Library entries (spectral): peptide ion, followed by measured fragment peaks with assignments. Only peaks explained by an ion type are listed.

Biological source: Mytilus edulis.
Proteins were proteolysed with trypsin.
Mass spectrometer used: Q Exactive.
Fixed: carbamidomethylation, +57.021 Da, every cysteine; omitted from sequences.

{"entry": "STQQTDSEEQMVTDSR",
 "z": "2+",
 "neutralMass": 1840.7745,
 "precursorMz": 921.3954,
 "MZ": [171.0758, 175.1181, 257.1238, 262.1494, 299.1341, 377.1747, 478.2246, 577.2873, 708.3350, 754.3175, 818.3475, 836.3855, 965.4254, 1094.4799, 1181.5028, 1296.5417, 1397.5846, 1525.6255],
 "h": [13, 8, 12, 100, 11, 6, 43, 26, 30, 8, 26, 15, 34, 13, 57, 56, 86, 32],
 "annotation": ["b2-18", "y1", "internal QQ", "y2", "b3-18", "y3", "y4", "y5", "y6", "y13-18^2+", "y14-18^2+", "y7", "y8", "y9", "y10", "y11", "y12", "y13"]}
ID confidence: high